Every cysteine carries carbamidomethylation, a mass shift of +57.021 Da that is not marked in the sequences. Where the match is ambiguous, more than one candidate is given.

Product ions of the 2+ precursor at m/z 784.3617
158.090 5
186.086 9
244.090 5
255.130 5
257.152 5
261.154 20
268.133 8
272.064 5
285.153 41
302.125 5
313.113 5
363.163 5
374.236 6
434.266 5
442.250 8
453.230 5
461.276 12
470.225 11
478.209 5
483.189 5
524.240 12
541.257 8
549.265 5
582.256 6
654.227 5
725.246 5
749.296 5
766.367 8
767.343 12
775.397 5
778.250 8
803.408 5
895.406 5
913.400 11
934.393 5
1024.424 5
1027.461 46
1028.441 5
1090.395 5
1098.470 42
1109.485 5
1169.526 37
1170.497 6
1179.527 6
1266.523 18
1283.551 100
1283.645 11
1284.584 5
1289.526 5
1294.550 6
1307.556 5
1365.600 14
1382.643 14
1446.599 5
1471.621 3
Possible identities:
- NAVNAANECYSINK | firm, 99%
PTMs: only the fixed ones; Monoisotopic mass: 1566.7097 Da; Matched intensity: 70%; Backbone bonds with an ion: 9 of 13; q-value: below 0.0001; Measured neutral mass: 1566.709 Da; Residues whose order the peaks leave open: N1-A2, E8-Y10, N13-K14
Peak identities:
158.090 → a2
186.086 → b2
244.090 → internal-NE
261.154 → y2
268.133 → b3-NH3
285.153 → b3
374.236 → y3
461.276 → y4
470.225 → b5
524.240 → b6-NH3
767.343 → y6-NH3
895.406 → y7-H2O
913.400 → y7
1027.461 → y8
1090.395 → b10-NH3
1098.470 → y9
1169.526 → y10
1266.523 → y11-NH3
1283.551 → y11
1289.526 → b12-H2O
1307.556 → b12
1365.600 → y12-NH3
1382.643 → y12

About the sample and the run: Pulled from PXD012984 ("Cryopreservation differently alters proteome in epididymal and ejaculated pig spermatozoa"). This sample is of Sus scrofa domesticus origin. Sample conditions: material: spermatozoa. Proteins were cut into peptides with trypsin. MS instrument: TripleTOF 5600.